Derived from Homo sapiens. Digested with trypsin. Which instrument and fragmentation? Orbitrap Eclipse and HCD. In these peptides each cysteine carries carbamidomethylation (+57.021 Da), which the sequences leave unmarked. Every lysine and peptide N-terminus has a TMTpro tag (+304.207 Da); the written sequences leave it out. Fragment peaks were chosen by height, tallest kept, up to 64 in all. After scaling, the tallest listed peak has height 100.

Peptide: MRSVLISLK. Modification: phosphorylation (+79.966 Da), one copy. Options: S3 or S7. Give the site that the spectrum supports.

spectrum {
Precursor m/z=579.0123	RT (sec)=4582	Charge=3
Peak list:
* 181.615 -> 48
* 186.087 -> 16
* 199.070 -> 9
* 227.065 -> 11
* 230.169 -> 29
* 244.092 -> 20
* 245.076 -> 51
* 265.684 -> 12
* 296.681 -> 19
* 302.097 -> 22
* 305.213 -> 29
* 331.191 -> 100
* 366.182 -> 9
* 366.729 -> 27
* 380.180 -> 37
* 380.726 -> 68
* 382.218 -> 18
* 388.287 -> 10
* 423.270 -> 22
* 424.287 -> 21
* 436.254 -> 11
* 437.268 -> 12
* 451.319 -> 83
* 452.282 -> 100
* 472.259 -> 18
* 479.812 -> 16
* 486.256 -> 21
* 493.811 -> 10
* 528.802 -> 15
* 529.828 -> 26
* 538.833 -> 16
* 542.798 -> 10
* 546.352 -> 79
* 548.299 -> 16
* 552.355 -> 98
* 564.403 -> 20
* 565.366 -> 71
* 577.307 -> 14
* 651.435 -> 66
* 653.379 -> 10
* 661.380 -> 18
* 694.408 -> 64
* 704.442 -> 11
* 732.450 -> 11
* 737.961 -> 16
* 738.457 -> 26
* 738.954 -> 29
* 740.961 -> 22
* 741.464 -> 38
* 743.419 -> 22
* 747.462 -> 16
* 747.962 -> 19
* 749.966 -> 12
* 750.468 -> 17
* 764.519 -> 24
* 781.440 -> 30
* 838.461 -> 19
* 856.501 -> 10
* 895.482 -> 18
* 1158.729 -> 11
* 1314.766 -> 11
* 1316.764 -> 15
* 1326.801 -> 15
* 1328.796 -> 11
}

The answer is S3, corresponding to MRS[+79.9663]VLISLK. On the basis of b3(2+) at 380.180, y3 at 651.435 and y4 at 764.519, the site that fits is S3, not S7.

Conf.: very strong, 99%
Interpreted peaks: 451.319 -> y1 | 564.403 -> y2 | 651.435 -> y3 | 764.519 -> y4 | 436.254 -> b1 | 296.681 -> b2(2+) | 380.180 -> b3(2+) | 486.256 -> b5(2+) | 542.798 -> b6(2+) | 661.380 -> b3-98 | 331.191 -> b3-98(2+) | 380.726 -> b4-98(2+) | 437.268 -> b5-98(2+) | 493.811 -> b6-98(2+) | 577.307 -> b7-18(2+) | 546.352 -> p-98(3+) | 305.213 -> cleaved tag